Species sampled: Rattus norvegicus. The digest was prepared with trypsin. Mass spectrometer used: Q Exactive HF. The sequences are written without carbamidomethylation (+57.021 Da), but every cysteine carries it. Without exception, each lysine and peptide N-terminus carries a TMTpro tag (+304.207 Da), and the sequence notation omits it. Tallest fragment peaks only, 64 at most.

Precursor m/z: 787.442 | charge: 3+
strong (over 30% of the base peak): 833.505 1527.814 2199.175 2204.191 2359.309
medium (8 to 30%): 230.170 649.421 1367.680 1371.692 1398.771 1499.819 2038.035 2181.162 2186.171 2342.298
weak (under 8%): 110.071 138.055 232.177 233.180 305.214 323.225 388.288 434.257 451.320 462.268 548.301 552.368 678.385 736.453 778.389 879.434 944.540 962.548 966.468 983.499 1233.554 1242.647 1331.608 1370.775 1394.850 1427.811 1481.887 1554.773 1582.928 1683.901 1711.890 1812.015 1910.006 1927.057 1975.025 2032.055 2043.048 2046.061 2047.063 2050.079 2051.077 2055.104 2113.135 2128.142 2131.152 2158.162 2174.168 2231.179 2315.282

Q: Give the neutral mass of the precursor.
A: Evaluating 3 × (m/z − 1.00728) gives 2359.304 Da.

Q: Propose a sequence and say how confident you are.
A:
  ENTETSKEPSPTK | almost certain

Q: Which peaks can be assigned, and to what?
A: tag ion 305.214 | b1 434.257 | y1 451.320 | b2 548.301 | y2 552.368 | y3 649.421 | y4 736.453 | b4 778.389 | y5 833.505 | b5 879.434 | y6-18 944.540 | y6 962.548 | b6 966.468 | a7 1370.775 | y7 1394.850 | b7 1398.771 | y8 1481.887 | a8 1499.819 | b8 1527.814 | y9 1582.928 | a10 1683.901 | b10 1711.890 | b12 1910.006 | y12 1927.057

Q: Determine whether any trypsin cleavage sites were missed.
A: 1: after K7.

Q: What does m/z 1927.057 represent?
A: m/z: 1927.057 | Ion: y12 | Description: the last 12 residues (NTETSKEPSPTK), charge 1+

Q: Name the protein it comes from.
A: BICD cargo adaptor 1 (Bicd1, A0A8I5ZKI9), residues 584 to 596.